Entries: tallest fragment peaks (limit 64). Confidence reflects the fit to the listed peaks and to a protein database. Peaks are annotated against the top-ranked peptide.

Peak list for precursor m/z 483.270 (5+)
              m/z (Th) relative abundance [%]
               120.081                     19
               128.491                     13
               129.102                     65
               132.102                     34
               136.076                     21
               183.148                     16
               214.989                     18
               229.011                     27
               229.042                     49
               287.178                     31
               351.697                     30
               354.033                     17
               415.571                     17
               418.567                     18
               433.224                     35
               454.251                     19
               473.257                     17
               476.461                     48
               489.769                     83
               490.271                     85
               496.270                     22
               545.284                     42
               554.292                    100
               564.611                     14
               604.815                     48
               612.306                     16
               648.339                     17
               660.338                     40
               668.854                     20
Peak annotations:
  132.102 y1
  287.178 y4++
  351.697 y5++
  489.769 y7++
  554.292 y8++
  604.815 y9++
  668.854 y10++
  545.284 y8-H2O++
  660.338 y10-NH3++
  136.076 immonium Y
  490.271 y7++ iso1
Shortlist:
* KVILHLKEDQTEYLEERRI [0.90]
Elemental formula: C107H178N30O33
Theoretical neutral mass: 2411.3173 Da
Intensity explained: 54%
Protein's organism: Homo sapiens
Residues whose order the peaks leave open: K1-D9, Y13-L14, E16-R18

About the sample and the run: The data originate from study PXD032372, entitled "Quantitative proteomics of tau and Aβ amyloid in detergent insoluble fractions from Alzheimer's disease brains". Organism(s): Homo sapiens. Experimental condition: material: frontal cortex; clinical group: Alzheimer's disease. Digested with Lys-N. Fragmentation by HCD; spectra measured on Orbitrap Eclipse.